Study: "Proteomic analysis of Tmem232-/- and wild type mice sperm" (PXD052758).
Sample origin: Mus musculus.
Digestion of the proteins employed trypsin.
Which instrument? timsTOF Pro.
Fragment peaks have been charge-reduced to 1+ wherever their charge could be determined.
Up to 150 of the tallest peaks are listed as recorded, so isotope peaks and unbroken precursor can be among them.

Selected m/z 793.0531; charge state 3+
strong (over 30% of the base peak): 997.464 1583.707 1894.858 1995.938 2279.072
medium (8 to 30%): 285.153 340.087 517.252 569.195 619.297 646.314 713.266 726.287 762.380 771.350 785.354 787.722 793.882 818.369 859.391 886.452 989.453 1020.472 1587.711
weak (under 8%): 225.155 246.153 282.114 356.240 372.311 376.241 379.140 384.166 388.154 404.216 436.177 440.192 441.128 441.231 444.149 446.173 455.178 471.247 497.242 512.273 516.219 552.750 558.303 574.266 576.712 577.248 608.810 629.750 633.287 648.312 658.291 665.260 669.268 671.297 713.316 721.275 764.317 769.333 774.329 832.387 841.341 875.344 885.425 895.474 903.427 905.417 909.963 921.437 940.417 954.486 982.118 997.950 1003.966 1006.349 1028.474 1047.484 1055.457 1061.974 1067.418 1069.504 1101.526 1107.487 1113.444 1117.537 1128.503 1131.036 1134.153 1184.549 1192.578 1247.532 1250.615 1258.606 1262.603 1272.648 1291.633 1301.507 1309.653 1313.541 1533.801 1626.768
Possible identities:
1. VGQVVSC(+57.02)NLETGLVC(+57.02)KNEDQK [0.90]
PTMs: carbamidomethylation on C7 and carbamidomethylation on C15
Elemental formula: C97H165N29O36S2
Mass error: -1.6 ppm
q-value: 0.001
Taxon: Mus musculus
Neutral mass: 2376.137 Da
What each peak is:
y5 633.287
y8 +VC(+57.02)K 1020.472
y11 +TGL 1291.633
y11²⁺ 646.314
y16 1894.858
y17²⁺ +V 997.464
b3 +VGQ 285.153
y20-NH3²⁺ 1131.036
b7-NH3 713.316
b10-NH3 1069.504
b17-NH3²⁺ 921.437
b20-NH3²⁺ 1107.487